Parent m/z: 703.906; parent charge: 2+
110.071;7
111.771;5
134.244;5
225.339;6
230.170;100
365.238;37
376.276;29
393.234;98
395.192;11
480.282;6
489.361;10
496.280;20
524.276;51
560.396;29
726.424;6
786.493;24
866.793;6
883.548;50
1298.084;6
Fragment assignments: 230.170 = whole tag, 365.238 = a1, 376.276 = y1, 393.234 = b1, 395.192 = int. PPEA, 489.361 = y2, 496.280 = a2, 524.276 = b2, 560.396 = y3, 786.493 = y5, 883.548 = y6
Peptide matches: {"(tmt)-YMPPEAIK(tmt)": "very strong"}
Modified residues: a TMT 6/10/11-plex tag on the N-terminus and a TMT 6/10/11-plex tag on K8
Chemical formula: C60[13C]8H109N11[15N]2O16S
Calculated monoisotopic mass: 1405.8045 Da
Share of listed intensity explained: 91%
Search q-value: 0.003
Protein: Dual specificity protein kinase TTK (TTK, P33981)
Protein's organism: Homo sapiens
Residues the ladder does not order: P4-E5

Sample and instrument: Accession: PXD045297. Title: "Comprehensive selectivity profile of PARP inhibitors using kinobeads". Derived from Homo sapiens. Experimental condition: material: lysate mix of HEK293, K-562, HepG2 cells and placenta; method: kinobeads pull-down, TMT labelled. Proteolytic enzyme: trypsin.